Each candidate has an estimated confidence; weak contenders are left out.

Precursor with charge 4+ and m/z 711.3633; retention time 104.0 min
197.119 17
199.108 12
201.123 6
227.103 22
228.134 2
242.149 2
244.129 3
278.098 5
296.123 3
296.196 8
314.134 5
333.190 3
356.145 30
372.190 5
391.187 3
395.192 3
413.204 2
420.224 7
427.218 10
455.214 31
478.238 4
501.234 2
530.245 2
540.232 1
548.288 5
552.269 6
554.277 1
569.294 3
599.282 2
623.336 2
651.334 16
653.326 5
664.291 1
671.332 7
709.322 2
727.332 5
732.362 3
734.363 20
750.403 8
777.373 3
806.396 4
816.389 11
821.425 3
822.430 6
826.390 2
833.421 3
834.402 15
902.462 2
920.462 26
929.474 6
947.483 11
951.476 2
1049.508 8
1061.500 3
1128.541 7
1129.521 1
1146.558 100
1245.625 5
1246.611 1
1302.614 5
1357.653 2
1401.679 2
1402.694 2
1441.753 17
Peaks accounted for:
* 199.108 = PE-CO internal
* 227.103 = PE internal
* 228.134 = GGL internal
* 242.149 = b3
* 296.123 = PES-H2O internal
* 296.196 = VPV internal
* 314.134 = PES internal
* 333.190 = y2
* 356.145 = PEE internal
* 413.204 = VPES internal
* 420.224 = y3
* 455.214 = PEEV internal
* 501.234 = b6
* 540.232 = b7-H2O
* 548.288 = y4
* 552.269 = PEEVP internal
* 599.282 = PESVW internal
* 651.334 = PEEVPV internal
* 653.326 = b8-H2O
* 671.332 = b8
* 734.363 = y5
* 816.389 = b9-H2O
* 833.421 = y6
* 834.402 = b9
* 902.462 = y7-H2O
* 920.462 = y7
* 929.474 = b10-H2O
* 947.483 = b10
* 1049.508 = y8
* 1128.541 = y9-H2O
* 1129.521 = y9-NH3
* 1146.558 = y9
* 1245.625 = y10
* 1302.614 = b13
* 1401.679 = b14
* 1402.694 = b14 13C
* 1441.753 = y12
Matches:
  GLASDGGLYIPEEVPVVPESVWQSWK - 99%
Modifications: none
Chemical formula: C132H196N30O40
Mass error: +0.6 ppm
Intensity explained: 79%
Bond coverage: 16 of 25
Protein match: Threonine synthase (SMACR_08873, A0A8S8ZFR0)
Residues: 42-67
Precursor neutral mass: 2841.424 Da

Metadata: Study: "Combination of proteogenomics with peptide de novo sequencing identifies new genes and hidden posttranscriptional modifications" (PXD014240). Sampled organism(s): Sordaria macrospora. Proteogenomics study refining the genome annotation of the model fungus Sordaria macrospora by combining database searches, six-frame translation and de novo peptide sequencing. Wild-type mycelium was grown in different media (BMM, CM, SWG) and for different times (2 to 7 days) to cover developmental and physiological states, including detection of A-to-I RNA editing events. Sample details: strain: R19027 (wild type); genotype: wild type; genome: PRJNA391581; material: mycelium; time: 7 days; medium: BMM liquid medium; method: trypsin digestion, pH 8. Cleavage enzyme: trypsin.